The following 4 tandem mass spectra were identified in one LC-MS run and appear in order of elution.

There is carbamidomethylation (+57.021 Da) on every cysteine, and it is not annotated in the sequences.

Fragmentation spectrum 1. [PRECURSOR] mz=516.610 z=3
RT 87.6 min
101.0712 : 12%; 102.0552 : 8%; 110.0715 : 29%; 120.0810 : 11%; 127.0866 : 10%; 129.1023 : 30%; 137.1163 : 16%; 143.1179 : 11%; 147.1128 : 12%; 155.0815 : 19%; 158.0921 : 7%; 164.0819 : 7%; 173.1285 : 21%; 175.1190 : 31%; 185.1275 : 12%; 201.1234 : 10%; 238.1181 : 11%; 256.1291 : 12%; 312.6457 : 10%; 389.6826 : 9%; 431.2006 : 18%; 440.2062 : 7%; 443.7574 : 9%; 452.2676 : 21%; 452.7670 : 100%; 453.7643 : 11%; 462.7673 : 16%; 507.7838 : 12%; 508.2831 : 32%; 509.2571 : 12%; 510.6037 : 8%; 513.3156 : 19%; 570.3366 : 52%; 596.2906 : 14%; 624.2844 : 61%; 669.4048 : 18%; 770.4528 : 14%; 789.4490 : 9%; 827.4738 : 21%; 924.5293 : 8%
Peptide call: DGRTGHPGTVGPAGIR
Estimated confidence: 0.90
Mods: none; Calculated monoisotopic mass: 1546.7964 Da; Residues whose order the peaks leave open: D1-H6, P12-I15
Assignments: imm. H 110.0715; internal PG-CO 127.0866; internal PG 155.0815; y1-NH3 158.0921; internal TV-CO 173.1285; y1 175.1190; internal TV 201.1234; internal PGT-H2O 238.1181; internal PGT 256.1291; b6++ 312.6457; b8++ 389.6826; b9-H2O++ 431.2006; b9++ 440.2062; y10-H2O++ 453.7643; y10++ 462.7673; prec-H2O+++ 510.6037; y5 513.3156; y6 570.3366; a6 596.2906; b6 624.2844; y7 669.4048; y8 770.4528; y9 827.4738; y10 924.5293

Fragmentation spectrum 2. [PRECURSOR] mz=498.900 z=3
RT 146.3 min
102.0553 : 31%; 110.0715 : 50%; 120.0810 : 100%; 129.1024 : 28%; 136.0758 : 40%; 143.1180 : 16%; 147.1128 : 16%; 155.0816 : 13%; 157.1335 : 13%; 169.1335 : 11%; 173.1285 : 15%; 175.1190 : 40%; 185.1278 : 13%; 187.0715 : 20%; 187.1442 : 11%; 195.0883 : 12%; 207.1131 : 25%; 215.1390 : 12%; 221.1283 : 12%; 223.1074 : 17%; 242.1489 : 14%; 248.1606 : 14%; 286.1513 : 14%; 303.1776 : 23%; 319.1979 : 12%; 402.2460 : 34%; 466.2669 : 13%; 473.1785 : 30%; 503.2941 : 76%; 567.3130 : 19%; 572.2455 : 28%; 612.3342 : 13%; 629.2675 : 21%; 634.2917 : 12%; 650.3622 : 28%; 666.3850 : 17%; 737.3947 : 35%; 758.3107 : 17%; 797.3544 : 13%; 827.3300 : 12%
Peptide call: HN(deam)YGVGESFTVQR
Estimated confidence: 0.90
Mods: deamidation on N2; Calculated monoisotopic mass: 1493.6899 Da; Residues whose order the peaks leave open: H1-G4
Assignments: imm. E 102.0553; imm. H 110.0715; imm. F 120.0810; imm. Y 136.0758; y1 175.1190; internal GE 187.0715; y2-NH3 286.1513; y2 303.1776; y3 402.2460; b4 473.1785; y4 503.2941; b5 572.2455; b6 629.2675; y5 650.3622; y6 737.3947; b7 758.3107; b8-H2O 827.3300

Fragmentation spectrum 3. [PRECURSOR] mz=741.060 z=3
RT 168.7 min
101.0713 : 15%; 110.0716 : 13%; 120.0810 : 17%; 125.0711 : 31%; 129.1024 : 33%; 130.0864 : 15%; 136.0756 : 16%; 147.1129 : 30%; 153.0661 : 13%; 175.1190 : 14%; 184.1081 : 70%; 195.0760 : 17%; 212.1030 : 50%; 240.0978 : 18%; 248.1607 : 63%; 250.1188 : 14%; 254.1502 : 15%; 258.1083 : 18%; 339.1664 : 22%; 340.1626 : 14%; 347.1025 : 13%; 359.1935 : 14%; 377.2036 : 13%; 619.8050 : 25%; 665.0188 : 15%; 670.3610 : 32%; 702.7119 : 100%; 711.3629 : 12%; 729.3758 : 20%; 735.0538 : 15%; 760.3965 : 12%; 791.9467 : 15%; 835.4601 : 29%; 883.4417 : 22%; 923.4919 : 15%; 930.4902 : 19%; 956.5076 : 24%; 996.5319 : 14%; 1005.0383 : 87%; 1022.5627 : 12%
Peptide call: NPPNQSSNERPPSLLVIETK via the M+1 peak
Estimated confidence: 0.90
Mods: none; Calculated monoisotopic mass: 2219.1546 Da; Residues whose order the peaks leave open: N4-Q5, S7-I17
Assignments: imm. Q 101.0713; y1-H2O 129.1024; y1-NH3 130.0864; y1 147.1129; a2 184.1081; b2-NH3 195.0760; b2 212.1030; y2 248.1607; internal PNQ 340.1626; y3-H2O 359.1935; y3 377.2036; y18+++ 670.3610; y19+++ 702.7119; prec-NH3+++ 735.0538; y14++ 791.9467; y15++ 835.4601; y17++ 956.5076; y18-NH3++ 996.5319; y18++ 1005.0383

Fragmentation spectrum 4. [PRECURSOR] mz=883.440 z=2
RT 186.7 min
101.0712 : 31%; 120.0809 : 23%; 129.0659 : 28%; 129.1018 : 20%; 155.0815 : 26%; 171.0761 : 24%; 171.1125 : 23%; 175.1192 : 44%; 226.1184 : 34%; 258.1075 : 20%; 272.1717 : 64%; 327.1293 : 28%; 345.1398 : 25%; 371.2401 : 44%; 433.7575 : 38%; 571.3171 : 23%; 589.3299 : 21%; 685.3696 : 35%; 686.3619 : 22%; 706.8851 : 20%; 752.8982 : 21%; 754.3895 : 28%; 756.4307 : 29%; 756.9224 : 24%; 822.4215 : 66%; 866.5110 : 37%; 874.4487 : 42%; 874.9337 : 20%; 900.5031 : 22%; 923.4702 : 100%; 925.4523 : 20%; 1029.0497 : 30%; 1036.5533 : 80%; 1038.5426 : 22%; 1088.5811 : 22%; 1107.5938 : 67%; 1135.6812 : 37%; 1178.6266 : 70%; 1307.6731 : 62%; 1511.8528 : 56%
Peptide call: GAESLEAALTHNAEVPR via the M+1 peak
Estimated confidence: 0.90
Mods: none; Calculated monoisotopic mass: 1763.8802 Da; Residues whose order the peaks leave open: G1-A2, A13-E14
Assignments: a2 101.0712; b2 129.0659; y1 175.1192; b3 258.1075; y2 272.1717; b4-H2O 327.1293; b4 345.1398; y3 371.2401; y5 571.3171; y6 685.3696; y14++ 754.3895; y7 822.4215; y8 923.4702; y9 1036.5533; y10 1107.5938; y11 1178.6266; y12 1307.6731

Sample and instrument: Taxon: Homo sapiens. The sample: material: formalin-fixed paraffin-embedded tumor tissue; clinical group: diffuse large B-cell lymphoma; mixed: patient tumor and super-SILAC cell line standard; extract: tryptic peptides, strong anion exchange fractionation. Protein cleavage by trypsin. For these spectra the fragmentation method was HCD.